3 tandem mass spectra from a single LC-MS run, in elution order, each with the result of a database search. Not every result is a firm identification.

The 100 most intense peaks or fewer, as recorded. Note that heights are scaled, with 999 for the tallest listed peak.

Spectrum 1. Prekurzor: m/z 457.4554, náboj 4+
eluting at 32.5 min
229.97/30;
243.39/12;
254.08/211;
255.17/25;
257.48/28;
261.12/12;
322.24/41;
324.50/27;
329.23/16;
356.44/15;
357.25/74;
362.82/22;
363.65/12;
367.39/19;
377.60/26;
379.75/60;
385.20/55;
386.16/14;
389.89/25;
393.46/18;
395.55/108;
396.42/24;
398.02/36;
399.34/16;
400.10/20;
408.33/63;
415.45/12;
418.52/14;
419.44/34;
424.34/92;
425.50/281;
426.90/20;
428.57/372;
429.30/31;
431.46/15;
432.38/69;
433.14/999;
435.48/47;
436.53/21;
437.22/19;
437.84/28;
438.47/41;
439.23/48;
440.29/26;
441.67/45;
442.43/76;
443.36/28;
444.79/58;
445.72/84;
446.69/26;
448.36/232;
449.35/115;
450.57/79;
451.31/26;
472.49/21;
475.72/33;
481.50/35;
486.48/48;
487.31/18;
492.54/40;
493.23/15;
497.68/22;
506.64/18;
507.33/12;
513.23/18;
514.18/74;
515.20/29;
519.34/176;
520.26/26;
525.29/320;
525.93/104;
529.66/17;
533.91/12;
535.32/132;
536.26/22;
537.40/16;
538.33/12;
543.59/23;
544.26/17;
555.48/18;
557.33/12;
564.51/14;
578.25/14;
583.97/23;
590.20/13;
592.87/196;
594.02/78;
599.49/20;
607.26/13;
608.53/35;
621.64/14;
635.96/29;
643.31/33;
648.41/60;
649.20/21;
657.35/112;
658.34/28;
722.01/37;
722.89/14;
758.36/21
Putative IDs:
  RPMEEDGEEKS(ph)PSKK: 0.95
  RPMEEDGEEKSPS(ph)KK: 0.05
Mods: phosphorylation on S11; Protein: Interleukin enhancer-binding factor 3 (Ilf3, Q9Z1X4)
Peak annotations (top candidate):
535.32,y9^2
657.35,y11^2
254.08,b2
385.20,b3
514.18,b4
643.31,b5
758.36,b6
635.96,b11-H3PO4^2
424.34,b11-H3PO4^3
525.29,y13^3 or y14-H3PO4^3
433.14,parent-H3PO4^4
386.16,b3 13C
515.20,b4 13C

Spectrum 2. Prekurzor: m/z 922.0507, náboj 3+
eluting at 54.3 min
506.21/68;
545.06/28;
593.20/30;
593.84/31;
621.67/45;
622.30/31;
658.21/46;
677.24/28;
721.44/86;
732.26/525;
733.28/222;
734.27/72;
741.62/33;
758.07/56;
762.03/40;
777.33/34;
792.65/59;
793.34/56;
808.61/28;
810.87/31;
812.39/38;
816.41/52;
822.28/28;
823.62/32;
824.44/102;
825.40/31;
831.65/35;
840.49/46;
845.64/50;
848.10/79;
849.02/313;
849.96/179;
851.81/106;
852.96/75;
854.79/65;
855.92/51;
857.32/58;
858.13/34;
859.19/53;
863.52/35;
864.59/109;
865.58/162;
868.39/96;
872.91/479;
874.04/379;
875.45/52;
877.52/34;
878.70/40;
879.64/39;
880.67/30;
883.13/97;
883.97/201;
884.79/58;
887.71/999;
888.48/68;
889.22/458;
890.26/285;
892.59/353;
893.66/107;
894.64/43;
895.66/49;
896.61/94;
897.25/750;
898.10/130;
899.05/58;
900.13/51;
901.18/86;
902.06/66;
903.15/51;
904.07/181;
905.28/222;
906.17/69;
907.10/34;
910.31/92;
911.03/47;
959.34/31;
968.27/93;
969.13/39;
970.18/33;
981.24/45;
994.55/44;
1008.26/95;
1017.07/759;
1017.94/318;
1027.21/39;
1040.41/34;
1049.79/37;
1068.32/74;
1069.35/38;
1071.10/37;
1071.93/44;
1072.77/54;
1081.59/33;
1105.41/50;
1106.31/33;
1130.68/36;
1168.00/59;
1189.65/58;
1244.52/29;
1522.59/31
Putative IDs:
  DGEQS(ph)PSEASPSAQAGPENIPEPM(ox)SR: 0.80
  DGEQSPS(ph)EASPSAQAGPENIPEPM(ox)SR: 0.10
Protein: Trafficking protein particle complex subunit 12 (Trappc12, Q8K2L8)
Peak annotations (top candidate):
506.21,y4
732.26,y6
959.34,y8
721.44,y13^2
849.02,y16^2
892.59,y17^2
1168.00,y22^2
910.31,b8
981.24,b9
1068.32,b10
1522.59,b15
1017.07,b20^2
812.39,b8-H3PO4
968.27,b20-H3PO4^2
889.22,parent-H3PO4^3
733.28,y6 13C
1069.35,b10 13C

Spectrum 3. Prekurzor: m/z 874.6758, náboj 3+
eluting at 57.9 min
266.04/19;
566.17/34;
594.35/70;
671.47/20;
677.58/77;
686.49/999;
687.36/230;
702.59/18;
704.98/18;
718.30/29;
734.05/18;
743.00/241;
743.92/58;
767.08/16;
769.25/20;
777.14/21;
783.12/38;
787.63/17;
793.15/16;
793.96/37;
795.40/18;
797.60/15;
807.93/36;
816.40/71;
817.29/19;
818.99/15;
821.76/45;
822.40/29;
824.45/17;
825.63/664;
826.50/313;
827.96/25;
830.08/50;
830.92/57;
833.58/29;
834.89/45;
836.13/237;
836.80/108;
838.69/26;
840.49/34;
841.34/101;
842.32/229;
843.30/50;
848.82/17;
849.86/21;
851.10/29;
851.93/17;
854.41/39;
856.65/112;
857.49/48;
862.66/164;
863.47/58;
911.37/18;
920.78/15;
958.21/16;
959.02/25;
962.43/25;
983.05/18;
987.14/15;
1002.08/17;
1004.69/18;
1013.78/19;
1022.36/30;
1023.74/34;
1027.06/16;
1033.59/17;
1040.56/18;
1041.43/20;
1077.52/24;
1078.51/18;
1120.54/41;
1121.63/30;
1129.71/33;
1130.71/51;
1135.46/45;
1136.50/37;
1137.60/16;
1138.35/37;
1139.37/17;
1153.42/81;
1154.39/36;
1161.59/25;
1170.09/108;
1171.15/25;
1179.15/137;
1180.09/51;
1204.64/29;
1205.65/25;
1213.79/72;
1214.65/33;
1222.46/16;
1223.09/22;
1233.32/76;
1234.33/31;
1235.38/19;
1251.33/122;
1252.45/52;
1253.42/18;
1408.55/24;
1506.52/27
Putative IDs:
  TLSQSS(ph)ES(ph)GTLPSGPPGHTM(ox)EVSC(cam): 0.25
  TLSQS(ph)SES(ph)GTLPSGPPGHTM(ox)EVSC(cam): 0.25
  TLSQS(ph)S(ph)ESGTLPSGPPGHTM(ox)EVSC(cam): 0.15
  TLS(ph)QSSES(ph)GTLPSGPPGHTM(ox)EVSC(cam): 0.10
  other: 0.25
Peak annotations (top candidate):
594.35,y11^2
686.49,y13^2
743.00,y14^2
1204.64,y22^2
1138.35,b10
1251.33,b11
718.30,b13^2
1179.15,b22^2
856.65,y17-H3PO4^2
1153.42,b11-H3PO4
1170.09,b22-H2O^2
842.32,parent-H3PO4^3
1139.37,b10 13C
1154.39,b11-H3PO4 13C
1252.45,b11 13C

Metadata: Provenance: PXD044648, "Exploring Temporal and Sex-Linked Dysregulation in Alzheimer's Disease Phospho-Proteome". Sample: Mus musculus. Hippocampus lysed in 2% SDS with protease/phosphatase inhibitors, FASP digestion with LysC/trypsin, C18 desalting, TiO2 phosphopeptide enrichment; 300 ng injected, randomized; NanoAcquity UPLC with Orbitrap Elite LC-MS/MS. Proteins were subjected to digestion with trypsin. The measurements used LTQ Orbitrap Elite as the mass spectrometer and CID for fragmentation. Fragments were measured at unit resolution, so match them within 0.5 m/z.